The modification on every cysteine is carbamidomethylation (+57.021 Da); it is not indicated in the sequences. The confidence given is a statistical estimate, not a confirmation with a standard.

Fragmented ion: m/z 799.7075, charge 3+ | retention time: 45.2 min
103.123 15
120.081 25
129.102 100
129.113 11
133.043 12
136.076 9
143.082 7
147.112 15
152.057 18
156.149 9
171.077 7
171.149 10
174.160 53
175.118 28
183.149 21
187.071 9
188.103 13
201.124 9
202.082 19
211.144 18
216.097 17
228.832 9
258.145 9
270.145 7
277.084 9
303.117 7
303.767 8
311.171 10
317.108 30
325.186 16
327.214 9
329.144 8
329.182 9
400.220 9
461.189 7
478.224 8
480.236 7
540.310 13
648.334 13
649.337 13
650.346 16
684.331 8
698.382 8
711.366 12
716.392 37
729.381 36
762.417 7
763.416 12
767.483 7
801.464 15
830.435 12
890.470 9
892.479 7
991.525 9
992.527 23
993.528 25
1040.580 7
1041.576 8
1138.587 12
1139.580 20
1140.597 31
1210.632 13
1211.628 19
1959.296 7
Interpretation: NTIAFM[Oxidation]ETSEGCPLNPGSSLQK 0.90
Molecular formula: C100H161N27O37S2 | Calculated mass: 2396.0988 Da | Explained intensity: 30% | Bond coverage: 7 of 21 | Observed mass: 2396.101 Da | Residues whose order the peaks leave open: N1-T2, F5-C12, P13-L14, P16-Q21
Annotated peaks:
147.11,y1
716.39,y7
830.44,y8
1040.58,y10
216.10,b2
329.18,b3
400.22,b4
129.10,y1-H2O
258.15,y2-NH3
698.38,y7-H2O
311.17,b3-H2O
188.10,a2
120.08,F immonium
133.04,C(cam) immonium
1041.58,y10 13C

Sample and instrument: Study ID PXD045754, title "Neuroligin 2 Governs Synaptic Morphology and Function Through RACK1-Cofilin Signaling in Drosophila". The sample originates from Drosophila melanogaster. Experimental condition: extract: affinity pull-down. Digestion: trypsin. Instrument and fragmentation method: Q Exactive, HCD.